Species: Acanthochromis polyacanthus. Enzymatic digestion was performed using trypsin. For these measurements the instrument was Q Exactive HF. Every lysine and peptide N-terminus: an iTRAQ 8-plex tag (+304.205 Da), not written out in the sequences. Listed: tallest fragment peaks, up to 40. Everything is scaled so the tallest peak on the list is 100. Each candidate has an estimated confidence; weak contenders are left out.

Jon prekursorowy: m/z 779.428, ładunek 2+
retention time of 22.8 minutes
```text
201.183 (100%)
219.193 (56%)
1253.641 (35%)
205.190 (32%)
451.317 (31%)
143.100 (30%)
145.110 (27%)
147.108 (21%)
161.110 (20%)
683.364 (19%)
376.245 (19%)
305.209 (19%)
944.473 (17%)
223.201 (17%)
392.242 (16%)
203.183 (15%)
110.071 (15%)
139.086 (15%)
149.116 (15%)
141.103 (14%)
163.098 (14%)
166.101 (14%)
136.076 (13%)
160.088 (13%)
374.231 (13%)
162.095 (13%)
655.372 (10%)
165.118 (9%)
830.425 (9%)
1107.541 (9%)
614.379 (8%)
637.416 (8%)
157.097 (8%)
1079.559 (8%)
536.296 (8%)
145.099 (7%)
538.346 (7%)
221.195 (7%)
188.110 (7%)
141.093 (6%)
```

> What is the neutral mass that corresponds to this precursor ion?
Taking the proton mass 1.00728 off the m/z and then multiplying by 2 gives 1556.841 Da.

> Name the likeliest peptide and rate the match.
SSGFFNYK
Est. probability: 99%
Also possible: -

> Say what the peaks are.
451.317 y1 +K | 614.379 y2 +Y | 392.242 b1 +S | 536.296 b3 +SG | 683.364 b4 +F | 830.425 b5 +F | 944.473 b6 +N | 1107.541 b7 +Y | 655.372 a4 | 136.076 immonium Y | 305.209 cleaved tag

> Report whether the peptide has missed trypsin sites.
There are none.

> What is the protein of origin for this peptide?
Diacylglycerol kinase (A0A3Q1GPJ6), residues 724 to 731 (shared; other genes: 1).

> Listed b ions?
b1, b3, b4, b5, b6 and b7.